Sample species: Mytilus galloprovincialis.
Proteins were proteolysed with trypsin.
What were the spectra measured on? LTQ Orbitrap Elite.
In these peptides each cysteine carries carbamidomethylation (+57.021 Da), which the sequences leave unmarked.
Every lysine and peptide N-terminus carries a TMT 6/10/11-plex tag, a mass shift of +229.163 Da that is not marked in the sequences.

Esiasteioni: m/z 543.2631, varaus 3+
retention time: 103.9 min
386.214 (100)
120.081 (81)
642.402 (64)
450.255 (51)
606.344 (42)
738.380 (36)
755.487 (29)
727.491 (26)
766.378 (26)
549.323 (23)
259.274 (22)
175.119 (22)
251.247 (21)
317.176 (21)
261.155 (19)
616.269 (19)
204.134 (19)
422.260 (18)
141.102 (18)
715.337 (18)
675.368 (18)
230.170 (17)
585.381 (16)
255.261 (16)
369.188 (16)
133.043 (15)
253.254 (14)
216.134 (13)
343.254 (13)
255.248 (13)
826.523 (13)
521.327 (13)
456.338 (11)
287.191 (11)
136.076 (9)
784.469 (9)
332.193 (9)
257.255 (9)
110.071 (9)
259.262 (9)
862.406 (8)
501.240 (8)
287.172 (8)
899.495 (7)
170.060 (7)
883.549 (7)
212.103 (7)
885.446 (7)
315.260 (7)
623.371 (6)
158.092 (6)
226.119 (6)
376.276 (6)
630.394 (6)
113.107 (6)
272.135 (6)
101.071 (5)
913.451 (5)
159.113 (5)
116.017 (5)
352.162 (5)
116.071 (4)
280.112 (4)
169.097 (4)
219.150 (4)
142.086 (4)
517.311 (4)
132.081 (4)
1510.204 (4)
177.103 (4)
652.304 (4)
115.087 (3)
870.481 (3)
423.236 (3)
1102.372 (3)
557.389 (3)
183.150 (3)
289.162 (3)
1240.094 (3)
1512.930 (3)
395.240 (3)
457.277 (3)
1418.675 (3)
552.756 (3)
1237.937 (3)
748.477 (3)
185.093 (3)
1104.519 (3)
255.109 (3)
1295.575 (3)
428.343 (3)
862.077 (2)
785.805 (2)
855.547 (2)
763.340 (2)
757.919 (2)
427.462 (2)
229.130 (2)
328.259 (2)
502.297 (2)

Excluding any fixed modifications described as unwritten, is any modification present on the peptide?
No, nothing to report.

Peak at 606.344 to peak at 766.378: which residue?
A difference of 160.034 is observed; it matches cysteine (C) with carbamidomethylation, residue mass 160.031.

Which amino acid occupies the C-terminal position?
Arginine, symbol R.

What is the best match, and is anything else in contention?
GYVGCFVDDPNR, firm, 99%

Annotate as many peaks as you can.
y1 at 175.119; y2 at 289.162; y3 at 386.214; y4 at 501.240; y5 at 616.269; y6 at 715.337; y7 at 862.406; b1 at 287.191; b2 at 450.255; b3 at 549.323; b4 at 606.344; b5 at 766.378; b6 at 913.451; y1-17 at 158.092; y2-17 at 272.135; y3-17 at 369.188; a2 at 422.260; a3 at 521.327; a5 at 738.380; a6 at 885.446; internal-PN at 212.103; immonium F at 120.081; immonium C(cam) at 133.043; immonium Y at 136.076; cleaved tag at 230.170